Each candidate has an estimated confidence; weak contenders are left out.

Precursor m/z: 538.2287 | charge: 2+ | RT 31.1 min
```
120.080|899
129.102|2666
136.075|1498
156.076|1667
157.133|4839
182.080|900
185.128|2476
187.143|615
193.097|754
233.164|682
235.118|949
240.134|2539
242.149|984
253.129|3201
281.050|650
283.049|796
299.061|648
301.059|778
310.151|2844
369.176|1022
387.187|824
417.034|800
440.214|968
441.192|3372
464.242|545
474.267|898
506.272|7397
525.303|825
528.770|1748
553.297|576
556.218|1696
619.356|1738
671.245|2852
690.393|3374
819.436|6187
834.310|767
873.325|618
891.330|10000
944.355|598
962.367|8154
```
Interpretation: IAGYDDMGPH
Probability: 0.99
PTMs: none | Molecular formula: C46H66N12O16S | Precursor mass error: -1.1 ppm | Share of listed intensity explained: 55% | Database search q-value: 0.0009 | Protein: Proteasome subunit alpha type-1 (PSMA1, P25786) | Residues: 134-143 | Precursor neutral mass: 1074.443 Da | Order not fixed by the main ion series: none
Identified fragments: Imm-Y = 136.075; y1 = 156.076; a2 = 157.133; b2 = 185.128; y2-H2O = 235.118; b3 = 242.149; y2 = 253.129; y3 = 310.151; y4 = 441.192; y5 = 556.218; y6 = 671.245; y7 = 834.310; y8-H2O = 873.325; y8 = 891.330; y9-H2O = 944.355; y9 = 962.367

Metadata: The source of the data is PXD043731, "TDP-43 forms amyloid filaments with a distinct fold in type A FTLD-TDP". The sample originates from Homo sapiens. Proteolytic enzyme: chymotrypsin. Fragmentation by HCD; spectra measured on Orbitrap Eclipse.